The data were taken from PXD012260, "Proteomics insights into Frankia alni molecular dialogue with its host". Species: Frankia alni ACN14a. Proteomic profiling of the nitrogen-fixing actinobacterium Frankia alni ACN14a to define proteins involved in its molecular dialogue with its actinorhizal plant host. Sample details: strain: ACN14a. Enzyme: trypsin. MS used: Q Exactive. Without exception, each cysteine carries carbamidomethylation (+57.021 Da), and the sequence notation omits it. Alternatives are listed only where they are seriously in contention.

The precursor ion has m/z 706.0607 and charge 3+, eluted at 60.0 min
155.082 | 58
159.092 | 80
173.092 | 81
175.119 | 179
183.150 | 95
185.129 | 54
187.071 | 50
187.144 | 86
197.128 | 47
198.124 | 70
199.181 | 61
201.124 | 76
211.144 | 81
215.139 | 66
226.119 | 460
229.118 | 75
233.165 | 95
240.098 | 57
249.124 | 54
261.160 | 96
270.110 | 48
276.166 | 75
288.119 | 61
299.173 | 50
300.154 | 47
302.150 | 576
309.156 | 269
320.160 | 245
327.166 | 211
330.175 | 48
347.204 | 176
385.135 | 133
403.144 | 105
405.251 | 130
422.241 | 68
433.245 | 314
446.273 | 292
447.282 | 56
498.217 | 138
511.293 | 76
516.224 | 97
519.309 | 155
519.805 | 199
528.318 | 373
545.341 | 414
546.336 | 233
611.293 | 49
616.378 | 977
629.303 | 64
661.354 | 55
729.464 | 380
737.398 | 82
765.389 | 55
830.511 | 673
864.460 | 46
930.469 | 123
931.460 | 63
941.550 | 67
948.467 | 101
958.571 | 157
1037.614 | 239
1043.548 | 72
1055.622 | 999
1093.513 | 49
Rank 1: ATFLIDADTLPQTIAVVATR
P(correct): 99%
PTMs: none | Elemental formula: C95H158N24O30 | Theoretical neutral mass: 2115.1576 Da | Error: +1.3 ppm | Explained intensity: 87% | Cleavages seen: 16 of 19 | Measured neutral mass: 2115.160 Da
Annotated peaks: {"b2-H2O": 155.082, "b2": 173.092, "y1": 175.119, "int(LP-CO)": 183.150, "int(IA)": 185.129, "int(DA)": 187.071, "int(TL-CO)": 187.144, "int(TL-H2O)": 197.128, "int(PQ-CO)": 198.124, "int(ID-CO)": 201.124, "int(LP)": 211.144, "int(TL)": 215.139, "int(PQ)": 226.119, "int(ID)": 229.118, "int(FL-CO)": 233.165, "int(TF)": 249.124, "int(FL)": 261.160, "int(ADT-H2O)": 270.110, "y2": 276.166, "int(ADT)": 288.119, "int(IDA)": 300.154, "b3-H2O": 302.150, "int(PQT-H2O)": 309.156, "b3": 320.160, "int(PQT)": 327.166, "y3-NH3": 330.175, "y3": 347.204, "int(DADT)": 403.144, "a4": 405.251, "b4": 433.245, "y4": 446.273, "y10-H2O 2+": 519.309, "y10-NH3 2+": 519.805, "y10 2+": 528.318, "y5": 545.341, "b5": 546.336, "y6": 616.378, "b6": 661.354, "y7": 729.464, "y8": 830.511, "y9-NH3": 941.550, "b9": 948.467, "y9": 958.571, "y10-H2O": 1037.614, "b10-H2O": 1043.548, "y10": 1055.622}